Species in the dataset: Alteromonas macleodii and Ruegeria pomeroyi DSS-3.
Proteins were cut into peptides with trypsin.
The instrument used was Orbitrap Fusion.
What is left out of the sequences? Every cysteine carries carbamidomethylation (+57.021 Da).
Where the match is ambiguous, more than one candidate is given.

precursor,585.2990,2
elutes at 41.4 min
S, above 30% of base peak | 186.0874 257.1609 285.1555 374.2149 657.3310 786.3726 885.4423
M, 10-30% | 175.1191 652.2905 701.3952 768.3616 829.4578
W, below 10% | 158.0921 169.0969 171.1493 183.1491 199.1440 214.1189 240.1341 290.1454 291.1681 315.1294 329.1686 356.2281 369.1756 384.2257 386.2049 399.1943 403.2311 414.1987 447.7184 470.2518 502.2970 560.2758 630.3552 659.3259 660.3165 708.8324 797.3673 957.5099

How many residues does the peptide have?
Residue count: 13.

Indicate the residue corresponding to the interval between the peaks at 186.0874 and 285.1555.
A gap of 99.0681 fits valine (V), residue mass 99.0684.

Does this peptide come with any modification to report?
No, nothing to report.

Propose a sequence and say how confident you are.
GGAVVEPADGAAR, probability 0.99

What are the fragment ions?
a3 = 158.09 | int. PA = 169.10 | int. VV-CO = 171.15 | y1 = 175.12 | b3 = 186.09 | int. VV = 199.14 | a4 = 257.16 | b4 = 285.16 | int. ADGA = 315.13 | y7++ = 329.17 | a5 = 356.23 | y4 = 374.21 | b5 = 384.23 | y6 = 560.28 | y7 = 657.33 | y8-H2O = 768.36 | y8 = 786.37 | y9 = 885.44
Further peaks fit a co-eluting peptide: VNQQAQVIDR (2+), giving b2 = 214.12 | y2 = 290.15 | y3 = 403.23 | y4 = 502.30 | y5 = 630.36 | y6 = 701.40 | y7 = 829.46 | y8 = 957.51